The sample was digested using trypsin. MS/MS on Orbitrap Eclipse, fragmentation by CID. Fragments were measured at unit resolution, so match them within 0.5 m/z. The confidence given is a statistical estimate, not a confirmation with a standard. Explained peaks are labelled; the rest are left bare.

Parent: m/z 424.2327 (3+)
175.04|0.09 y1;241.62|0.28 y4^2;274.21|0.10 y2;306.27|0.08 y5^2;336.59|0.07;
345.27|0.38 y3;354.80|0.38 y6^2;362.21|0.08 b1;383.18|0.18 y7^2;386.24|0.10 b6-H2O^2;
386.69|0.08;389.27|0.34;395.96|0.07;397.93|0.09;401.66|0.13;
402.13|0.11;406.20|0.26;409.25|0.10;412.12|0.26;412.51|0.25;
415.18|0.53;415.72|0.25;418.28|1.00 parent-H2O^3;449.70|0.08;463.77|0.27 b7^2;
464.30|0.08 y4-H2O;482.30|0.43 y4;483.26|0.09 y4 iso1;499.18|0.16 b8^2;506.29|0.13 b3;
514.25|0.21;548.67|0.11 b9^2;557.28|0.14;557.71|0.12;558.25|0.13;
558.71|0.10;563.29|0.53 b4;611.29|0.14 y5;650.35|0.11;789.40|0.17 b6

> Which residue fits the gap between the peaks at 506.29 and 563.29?
Between the peaks lies a gap of 57.00, matching glycine (G), for which the residue mass is 57.02.

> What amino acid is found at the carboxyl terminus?
Arginine, written R.

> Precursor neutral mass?
M = (m/z − 1.00728) × 3 = 1269.676 Da.

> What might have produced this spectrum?
[TMTpro]-GGSGPEHAVR (99%)

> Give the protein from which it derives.
Glycosyl hydrolase family 98 putative carbohydrate-binding module domain-containing protein (KY5_3853, A0A291QAY6), residues 150 to 159.

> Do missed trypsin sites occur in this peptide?
None present.